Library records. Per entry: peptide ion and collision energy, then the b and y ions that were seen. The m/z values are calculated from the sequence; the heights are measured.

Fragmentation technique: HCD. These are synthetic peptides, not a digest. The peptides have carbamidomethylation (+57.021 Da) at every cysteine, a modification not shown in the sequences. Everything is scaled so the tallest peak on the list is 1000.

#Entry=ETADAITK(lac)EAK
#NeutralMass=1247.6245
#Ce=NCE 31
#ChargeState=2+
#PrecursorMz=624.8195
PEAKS
147.11 | 807 y1 / 218.15 | 857 y2 / 231.10 | 252 b2 / 347.19 | 174 y3 / 417.16 | 61 b4 / 488.20 | 53 b5 / 516.25 | 8 b9(2+) / 547.31 | 246 y4 / 601.28 | 19 b6 / 648.36 | 1000 y5 /
761.44 | 428 y6 / 832.48 | 403 y7 / 902.45 | 37 b8 / 947.50 | 275 y8 / 1018.54 | 388 y9 / 1119.59 | 22 y10
//

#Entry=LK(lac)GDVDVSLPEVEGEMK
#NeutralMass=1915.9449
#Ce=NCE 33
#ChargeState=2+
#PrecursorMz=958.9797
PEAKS
147.11 | 69 y1 / 278.15 | 79 y2 / 314.21 | 397 b2 / 371.23 | 118 b3 / 464.22 | 284 y4 / 486.26 | 194 b4 / 585.32 | 40 b5 / 593.26 | 219 y5 / 692.33 | 126 y6 / 700.35 | 88 b6 /
821.37 | 32 y7 / 918.42 | 1000 y8 / 1031.51 | 172 y9 / 1118.54 | 489 y10 / 1217.61 | 192 y11 / 1332.64 | 313 y12 / 1431.70 | 107 y13 / 1546.73 | 44 y14 / 1603.75 | 311 y15
//

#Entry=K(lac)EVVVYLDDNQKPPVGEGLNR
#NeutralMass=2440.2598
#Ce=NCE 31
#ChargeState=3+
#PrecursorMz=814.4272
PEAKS
175.12 | 469 y1 / 289.16 | 26 y2 / 330.17 | 841 b2 / 402.25 | 89 y3 / 421.23 | 26 y8(2+) / 429.23 | 809 b3 / 452.26 | 74 b7(2+) / 459.27 | 132 y4 / 469.76 | 133 y9(2+) / 528.30 | 290 b4 /
533.80 | 33 y10(2+) / 588.31 | 24 y5 / 627.37 | 65 b5 / 645.33 | 160 y6 / 654.85 | 14 y12(2+) / 712.37 | 70 y13(2+) / 744.40 | 70 y7 / 790.43 | 11 b6 / 826.42 | 44 y15(2+) / 841.45 | 95 y8 /
938.51 | 1000 y9 / 957.49 | 24 y17(2+) / 1056.56 | 44 y19(2+) / 1066.60 | 44 y10 / 1247.62 | 4 b10 / 1538.76 | 11 y14
//

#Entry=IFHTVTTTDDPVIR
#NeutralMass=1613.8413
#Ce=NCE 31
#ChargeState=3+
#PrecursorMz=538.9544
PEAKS
175.12 | 213 y1 / 242.67 | 310 y4(2+) / 250.14 | 6 b4(2+) / 261.16 | 28 b2 / 288.20 | 86 y2 / 300.18 | 26 y5(2+) / 350.19 | 3 b6(2+) / 387.27 | 108 y3 / 398.22 | 108 b3 / 400.72 | 17 b7(2+) /
408.22 | 12 y7(2+) / 458.74 | 9 y8(2+) / 484.32 | 1000 y4 / 499.27 | 83 b4 / 598.33 | 102 b5 / 599.35 | 287 y5 / 664.33 | 26 b12(2+) / 699.38 | 53 b6 / 714.38 | 239 y6 / 751.39 | 41 y13(2+) /
800.43 | 33 b7 / 815.43 | 116 y7 / 916.47 | 71 y8 / 1131.53 | 19 b10
//

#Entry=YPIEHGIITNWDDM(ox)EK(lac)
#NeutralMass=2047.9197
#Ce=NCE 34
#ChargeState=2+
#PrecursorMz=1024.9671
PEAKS
110.07 | 543 imm. H / 261.12 | 852 b2 / 348.18 | 496 y2 / 374.21 | 322 b3 / 495.21 | 612 y3 / 503.25 | 267 b4 / 610.24 | 313 y4 / 773.85 | 314 y12(2+) / 923.50 | 1000 b8 / 1024.55 | 854 b9 /
1126.44 | 306 y8 / 1138.59 | 674 b10 / 1439.70 | 378 b12 / 1554.72 | 394 b13
//

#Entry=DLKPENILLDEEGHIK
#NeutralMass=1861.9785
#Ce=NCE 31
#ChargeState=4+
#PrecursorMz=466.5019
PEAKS
147.11 | 1000 y1 / 195.11 | 19 y5(3+) / 227.64 | 10 y4(2+) / 229.12 | 360 b2 / 260.20 | 125 y2 / 292.16 | 46 b5(2+) / 292.16 | 46 y5(2+) / 349.18 | 18 b6(2+) / 351.86 | 24 y9(3+) / 357.21 | 48 b3 /
397.26 | 34 y3 / 405.72 | 46 b7(2+) / 414.20 | 191 y7(2+) / 454.28 | 204 y4 / 470.74 | 257 y8(2+) / 527.28 | 85 y9(2+) / 535.27 | 31 b14(3+) / 583.31 | 434 b5 / 583.32 | 434 y5 / 583.32 | 434 y15(3+) /
583.82 | 16 y10(2+) / 697.35 | 556 b6 / 712.36 | 234 y6 / 753.89 | 16 y13(2+) / 802.40 | 12 b14(2+) / 810.44 | 191 b7 / 827.39 | 767 y7 / 940.47 | 242 y8 / 1053.56 | 29 y9
//

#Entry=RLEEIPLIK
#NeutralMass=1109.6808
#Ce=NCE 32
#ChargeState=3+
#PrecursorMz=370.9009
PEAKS
147.11 | 127 y1 / 200.12 | 10 b3(2+) / 235.67 | 276 y4(2+) / 260.20 | 227 y2 / 264.64 | 15 b4(2+) / 270.19 | 98 b2 / 373.28 | 71 y3 / 399.24 | 216 b3 / 470.33 | 971 y4 / 528.28 | 1000 b4 /
583.42 | 6 y5 / 641.36 | 236 b5 / 712.46 | 15 y6 / 851.50 | 6 b7
//